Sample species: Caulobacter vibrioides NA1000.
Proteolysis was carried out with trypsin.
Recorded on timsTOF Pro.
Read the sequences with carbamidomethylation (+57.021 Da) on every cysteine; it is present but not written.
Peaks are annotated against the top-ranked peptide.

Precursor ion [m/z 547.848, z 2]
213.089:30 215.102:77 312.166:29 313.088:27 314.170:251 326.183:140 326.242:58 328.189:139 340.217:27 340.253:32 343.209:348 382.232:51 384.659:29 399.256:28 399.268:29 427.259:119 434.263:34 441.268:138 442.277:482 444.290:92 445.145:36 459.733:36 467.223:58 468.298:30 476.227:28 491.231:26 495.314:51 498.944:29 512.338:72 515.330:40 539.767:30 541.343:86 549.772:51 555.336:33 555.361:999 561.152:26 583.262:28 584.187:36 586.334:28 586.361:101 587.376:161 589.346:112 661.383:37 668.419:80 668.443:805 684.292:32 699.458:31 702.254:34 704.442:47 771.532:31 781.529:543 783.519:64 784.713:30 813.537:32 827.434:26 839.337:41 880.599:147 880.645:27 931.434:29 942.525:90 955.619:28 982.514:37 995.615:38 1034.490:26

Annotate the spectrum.
215.102 [b2] | 314.170 [b3] | 326.183 [y3-NH3] | 326.242 [internal-VLL] | 328.189 [internal-DVL] | 343.209 [y3] | 427.259 [b4] | 441.268 [internal-DVLL] | 442.277 [y4] | 555.361 [y5] | 668.443 [y6] | 781.529 [y7] | 880.599 [y8] | 995.615 [y9]

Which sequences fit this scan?
VDVLLLVPAR
Match confidence: very strong, 99%